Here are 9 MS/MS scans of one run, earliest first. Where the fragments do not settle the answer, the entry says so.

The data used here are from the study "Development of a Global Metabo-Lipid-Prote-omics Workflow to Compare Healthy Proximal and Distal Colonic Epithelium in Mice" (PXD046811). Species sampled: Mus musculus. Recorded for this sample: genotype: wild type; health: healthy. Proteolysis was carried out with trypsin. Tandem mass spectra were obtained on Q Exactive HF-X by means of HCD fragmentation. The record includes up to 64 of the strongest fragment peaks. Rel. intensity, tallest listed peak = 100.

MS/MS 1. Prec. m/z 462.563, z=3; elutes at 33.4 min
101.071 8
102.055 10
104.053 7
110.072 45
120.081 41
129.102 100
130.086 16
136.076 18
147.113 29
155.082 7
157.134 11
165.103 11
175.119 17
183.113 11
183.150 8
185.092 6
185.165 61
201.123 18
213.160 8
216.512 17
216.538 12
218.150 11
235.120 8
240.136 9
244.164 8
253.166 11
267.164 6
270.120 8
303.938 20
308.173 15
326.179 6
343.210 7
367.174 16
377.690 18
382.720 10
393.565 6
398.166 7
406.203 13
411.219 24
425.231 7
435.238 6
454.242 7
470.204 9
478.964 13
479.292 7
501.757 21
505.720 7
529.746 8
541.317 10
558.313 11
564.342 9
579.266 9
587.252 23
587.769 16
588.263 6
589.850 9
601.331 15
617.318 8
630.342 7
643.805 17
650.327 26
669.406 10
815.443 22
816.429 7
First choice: no reliable match

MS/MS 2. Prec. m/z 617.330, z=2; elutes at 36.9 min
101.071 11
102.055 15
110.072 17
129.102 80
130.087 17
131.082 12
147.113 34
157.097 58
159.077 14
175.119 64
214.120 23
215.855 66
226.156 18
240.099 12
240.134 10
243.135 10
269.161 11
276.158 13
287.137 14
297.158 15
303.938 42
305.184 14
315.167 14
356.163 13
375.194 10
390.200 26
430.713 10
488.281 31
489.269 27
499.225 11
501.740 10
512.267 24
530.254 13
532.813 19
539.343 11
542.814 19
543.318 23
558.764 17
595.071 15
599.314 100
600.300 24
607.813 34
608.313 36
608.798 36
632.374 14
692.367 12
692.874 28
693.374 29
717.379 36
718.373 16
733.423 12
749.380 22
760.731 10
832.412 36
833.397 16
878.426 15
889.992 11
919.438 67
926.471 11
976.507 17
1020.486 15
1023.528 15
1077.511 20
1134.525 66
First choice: not identified
Some peaks fit a peptide that may have been co-isolated: VGGTSDVEVNEK, 2+, precursor 617.30. Ions: y(1) (147.113), b(2) (157.097), b(3) (214.120), y(2) (276.158), b(4) (315.167), y(3) (390.200), y(4) (489.269), y(6) (717.379), y(8) (919.438), y(9) (1020.486), y(10) (1077.511), y(11) (1134.525)

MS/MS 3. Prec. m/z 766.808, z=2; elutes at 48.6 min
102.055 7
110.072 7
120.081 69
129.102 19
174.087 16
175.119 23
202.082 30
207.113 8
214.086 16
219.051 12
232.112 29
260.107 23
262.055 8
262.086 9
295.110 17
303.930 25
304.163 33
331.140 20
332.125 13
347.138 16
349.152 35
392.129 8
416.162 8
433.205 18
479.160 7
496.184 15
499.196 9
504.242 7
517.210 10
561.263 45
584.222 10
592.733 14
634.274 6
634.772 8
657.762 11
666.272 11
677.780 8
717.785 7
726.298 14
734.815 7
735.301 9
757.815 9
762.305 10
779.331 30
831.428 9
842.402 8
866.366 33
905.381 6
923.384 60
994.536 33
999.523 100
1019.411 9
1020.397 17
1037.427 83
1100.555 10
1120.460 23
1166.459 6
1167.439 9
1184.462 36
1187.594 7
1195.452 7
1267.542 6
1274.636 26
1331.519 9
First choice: no confident match

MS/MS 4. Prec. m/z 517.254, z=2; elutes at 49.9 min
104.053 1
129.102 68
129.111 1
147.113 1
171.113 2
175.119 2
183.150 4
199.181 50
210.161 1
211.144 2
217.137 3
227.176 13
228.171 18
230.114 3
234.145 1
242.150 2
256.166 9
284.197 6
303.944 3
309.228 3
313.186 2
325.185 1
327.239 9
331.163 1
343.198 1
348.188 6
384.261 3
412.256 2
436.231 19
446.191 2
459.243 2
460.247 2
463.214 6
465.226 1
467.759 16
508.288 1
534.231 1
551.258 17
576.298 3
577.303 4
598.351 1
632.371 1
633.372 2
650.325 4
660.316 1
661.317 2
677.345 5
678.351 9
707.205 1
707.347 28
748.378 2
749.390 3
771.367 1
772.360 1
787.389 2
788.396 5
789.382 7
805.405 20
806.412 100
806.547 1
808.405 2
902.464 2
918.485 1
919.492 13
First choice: MLQEDELR
Posterior probability: 60%
Interpreted peaks: imm. M (104.053), y(1) (175.119), a(2) (217.137), y(5) 2+ (331.163), y(5) (661.317), y(6)-H2O (771.367), y(6)-NH3 (772.360), y(6) (789.382), y(7) (902.464)
Probable co-eluting peptide: ILGATIDNSK, 2+, precursor 516.29. Ions: y(1) (147.113), b(2) (227.176), y(2) (234.145), b(3) (284.197), y(3) (348.188), y(4) (463.214), y(5) (576.298), y(8) (805.405)

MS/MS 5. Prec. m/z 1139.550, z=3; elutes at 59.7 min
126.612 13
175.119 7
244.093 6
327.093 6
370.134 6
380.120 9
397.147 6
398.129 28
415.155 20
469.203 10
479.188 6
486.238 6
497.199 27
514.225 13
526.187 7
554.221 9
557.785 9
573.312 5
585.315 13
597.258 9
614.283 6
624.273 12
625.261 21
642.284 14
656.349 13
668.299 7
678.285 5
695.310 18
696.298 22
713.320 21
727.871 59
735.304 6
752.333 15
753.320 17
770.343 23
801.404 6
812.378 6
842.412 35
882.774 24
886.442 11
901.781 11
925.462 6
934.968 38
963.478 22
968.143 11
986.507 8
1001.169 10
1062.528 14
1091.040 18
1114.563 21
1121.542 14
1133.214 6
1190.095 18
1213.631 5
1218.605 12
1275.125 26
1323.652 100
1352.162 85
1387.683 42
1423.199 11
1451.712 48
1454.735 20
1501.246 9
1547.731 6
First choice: no reliable match

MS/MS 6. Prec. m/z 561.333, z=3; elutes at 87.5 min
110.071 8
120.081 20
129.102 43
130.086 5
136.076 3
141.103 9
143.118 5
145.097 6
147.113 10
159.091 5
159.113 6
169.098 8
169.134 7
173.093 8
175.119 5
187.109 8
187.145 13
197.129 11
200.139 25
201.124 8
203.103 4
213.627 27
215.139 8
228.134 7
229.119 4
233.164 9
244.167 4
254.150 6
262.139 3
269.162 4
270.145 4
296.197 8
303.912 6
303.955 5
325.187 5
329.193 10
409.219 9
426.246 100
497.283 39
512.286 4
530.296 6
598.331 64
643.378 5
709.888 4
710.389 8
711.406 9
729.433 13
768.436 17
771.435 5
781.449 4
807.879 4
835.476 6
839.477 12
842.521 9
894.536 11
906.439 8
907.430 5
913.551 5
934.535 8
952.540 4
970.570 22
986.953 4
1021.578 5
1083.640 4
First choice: none found
Some peaks fit a peptide that may have been co-isolated: AKPVVSFIAGITAPPGR, 3+, precursor 561.00. Ions: y(1) (175.119), b(2) (200.139), y(3) (329.193), y(4) (426.246), y(5) (497.283), y(6) (598.331), b(7) (729.433), y(8) (768.436), y(9) (839.477), b(9) (913.551), b(10) (970.570)

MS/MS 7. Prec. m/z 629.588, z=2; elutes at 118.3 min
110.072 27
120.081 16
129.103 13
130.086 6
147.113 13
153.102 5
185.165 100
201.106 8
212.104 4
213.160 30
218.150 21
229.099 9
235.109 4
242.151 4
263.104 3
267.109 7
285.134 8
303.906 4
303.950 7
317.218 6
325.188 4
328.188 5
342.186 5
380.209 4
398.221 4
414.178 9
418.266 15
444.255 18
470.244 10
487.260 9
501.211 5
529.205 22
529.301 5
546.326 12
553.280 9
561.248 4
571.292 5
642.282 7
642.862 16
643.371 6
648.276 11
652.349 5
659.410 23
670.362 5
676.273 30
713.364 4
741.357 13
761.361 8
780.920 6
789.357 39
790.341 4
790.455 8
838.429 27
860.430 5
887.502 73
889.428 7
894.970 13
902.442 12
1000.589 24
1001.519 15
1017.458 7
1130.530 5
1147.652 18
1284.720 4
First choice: none found
Some peaks fit a peptide that may have been co-isolated: VLDFEHFLPMLQTVAK, 3+, precursor 630.01. Ions: y(1) (147.113), b(2) (213.160), y(2) (218.150), y(3) (317.218), b(3) (328.188), y(4) (418.266), y(5) (546.326), y(6) (659.410), b(6) (741.357), y(8) (887.502), y(9) (1000.589), y(10) (1147.652), y(11) (1284.720)

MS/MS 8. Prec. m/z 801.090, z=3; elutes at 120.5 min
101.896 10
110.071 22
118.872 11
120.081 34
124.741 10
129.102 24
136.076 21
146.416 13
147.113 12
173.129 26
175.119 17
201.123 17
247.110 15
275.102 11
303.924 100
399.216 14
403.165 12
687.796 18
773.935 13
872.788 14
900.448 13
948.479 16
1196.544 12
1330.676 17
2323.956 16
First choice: no confident match

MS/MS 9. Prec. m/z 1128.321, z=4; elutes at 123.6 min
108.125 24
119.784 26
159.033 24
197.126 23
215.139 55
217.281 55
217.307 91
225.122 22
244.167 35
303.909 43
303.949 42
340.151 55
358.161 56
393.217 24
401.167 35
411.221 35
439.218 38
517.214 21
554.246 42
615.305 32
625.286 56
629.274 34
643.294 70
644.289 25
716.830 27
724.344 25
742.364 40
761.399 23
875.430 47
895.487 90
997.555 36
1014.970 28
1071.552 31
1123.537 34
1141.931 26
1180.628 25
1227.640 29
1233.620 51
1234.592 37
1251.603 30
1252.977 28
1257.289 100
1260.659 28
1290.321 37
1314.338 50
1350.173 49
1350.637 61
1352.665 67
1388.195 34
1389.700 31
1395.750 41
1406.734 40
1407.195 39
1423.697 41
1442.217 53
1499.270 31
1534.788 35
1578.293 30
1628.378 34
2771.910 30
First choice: unidentified